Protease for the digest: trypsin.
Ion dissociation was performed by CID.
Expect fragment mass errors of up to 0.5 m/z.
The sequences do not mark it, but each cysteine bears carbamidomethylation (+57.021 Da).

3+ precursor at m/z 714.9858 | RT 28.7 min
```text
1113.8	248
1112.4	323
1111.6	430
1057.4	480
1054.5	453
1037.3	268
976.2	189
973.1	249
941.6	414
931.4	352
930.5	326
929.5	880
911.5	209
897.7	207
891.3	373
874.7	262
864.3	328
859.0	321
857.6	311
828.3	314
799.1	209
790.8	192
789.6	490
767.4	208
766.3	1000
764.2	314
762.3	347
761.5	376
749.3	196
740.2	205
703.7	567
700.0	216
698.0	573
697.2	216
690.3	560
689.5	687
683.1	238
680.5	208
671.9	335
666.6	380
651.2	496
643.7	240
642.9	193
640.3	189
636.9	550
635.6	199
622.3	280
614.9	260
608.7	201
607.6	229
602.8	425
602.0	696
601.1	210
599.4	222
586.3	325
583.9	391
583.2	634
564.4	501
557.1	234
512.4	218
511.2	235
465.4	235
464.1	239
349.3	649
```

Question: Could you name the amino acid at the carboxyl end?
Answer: R (arginine).

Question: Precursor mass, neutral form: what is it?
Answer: Subtract 1.00728 from the m/z and multiply the result by 3: 2141.936 Da.

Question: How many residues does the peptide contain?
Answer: Peptide length = 19 residues.

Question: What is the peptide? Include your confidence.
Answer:
1) NHFQSTISGNQYDSSQSSR | 0.99

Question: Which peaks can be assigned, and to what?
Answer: {"y7+": 766.3, "y8+": 929.5, "b12++": 689.5, "y3+": 349.3, "y5+": 564.4, "y6+": 651.2, "y9+": 1057.4, "b17++": 941.6, "y8+ iso1": 930.5, "y10++": 586.3, "b7+": 828.3, "y11++": 614.9, "y8-H2O+": 911.5, "b12-H2O++": 680.5, "y7+ iso1": 767.4, "y7-NH3+": 749.3, "b18-H2O++": 976.2}

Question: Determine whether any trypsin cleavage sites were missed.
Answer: Zero missed sites.

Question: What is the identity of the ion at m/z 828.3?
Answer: mz=828.3; ion=b7+; description=the first 7 residues (NHFQSTI), charge 1+